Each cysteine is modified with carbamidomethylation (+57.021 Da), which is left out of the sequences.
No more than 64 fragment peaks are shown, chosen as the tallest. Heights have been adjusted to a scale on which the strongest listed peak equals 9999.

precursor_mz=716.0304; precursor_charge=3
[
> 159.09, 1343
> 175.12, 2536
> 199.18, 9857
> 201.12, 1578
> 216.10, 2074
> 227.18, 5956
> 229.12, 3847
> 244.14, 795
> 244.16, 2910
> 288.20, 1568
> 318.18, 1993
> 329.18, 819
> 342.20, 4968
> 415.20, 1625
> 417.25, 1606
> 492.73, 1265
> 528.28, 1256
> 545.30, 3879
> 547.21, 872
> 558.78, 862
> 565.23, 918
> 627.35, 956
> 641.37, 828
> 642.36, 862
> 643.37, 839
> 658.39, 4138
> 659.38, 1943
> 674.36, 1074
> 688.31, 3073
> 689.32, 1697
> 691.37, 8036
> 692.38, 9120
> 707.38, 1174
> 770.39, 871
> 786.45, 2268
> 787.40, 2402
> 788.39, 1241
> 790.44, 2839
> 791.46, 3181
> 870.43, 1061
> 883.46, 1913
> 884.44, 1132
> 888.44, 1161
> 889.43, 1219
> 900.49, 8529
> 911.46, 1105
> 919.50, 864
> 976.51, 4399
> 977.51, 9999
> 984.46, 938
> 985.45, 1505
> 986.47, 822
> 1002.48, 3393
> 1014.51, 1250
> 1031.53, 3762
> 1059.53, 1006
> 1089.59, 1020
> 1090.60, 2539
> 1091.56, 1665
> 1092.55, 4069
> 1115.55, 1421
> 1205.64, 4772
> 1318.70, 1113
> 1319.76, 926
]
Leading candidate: DSDKELVTNLMNQIQELR, near certain
Elemental formula: C89H152N26O33S
Monoisotopic mass: 2145.0736 Da
Precursor mass error: -2.0 ppm
Backbone bonds with an ion: 11 of 17
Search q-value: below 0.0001
Residues the ladder does not order: D1-L6, V7-T8
Assigned peaks:
175.12  y1
288.20  y2
329.18  int TNL
417.25  y3
492.73  b9-18^2+
528.28  y4-17
545.30  y4
641.37  y5-17
658.39  y5
688.31  b6
786.45  y6
870.43  b8-18
883.46  y7-17
888.44  b8
900.49  y7
984.46  b9-18
985.45  b9-17
986.47  b17^2+
1002.48  b9
1014.51  y8-17
1031.53  y8
1115.55  b10
Further peaks fit a co-eluting peptide: IDLLGEFQSALPK (2+, m/z 715.90): b2 229.12, b3 342.20, y6 643.37, y7 790.44, y9 976.51, y10 1089.59

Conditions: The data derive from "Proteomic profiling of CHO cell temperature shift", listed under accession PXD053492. The analysed material came from Cricetulus griseus. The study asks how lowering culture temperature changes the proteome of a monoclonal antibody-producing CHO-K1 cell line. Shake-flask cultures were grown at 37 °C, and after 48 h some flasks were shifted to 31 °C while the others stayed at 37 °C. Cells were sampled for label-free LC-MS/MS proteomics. Conditions of this sample: strain: CHO-K1 (monoclonal antibody producing); material: cells; medium: SFM-II; treatment: temperature shift to 31 °C. Digestion was done with trypsin. How were the spectra acquired? On Orbitrap Eclipse, using HCD.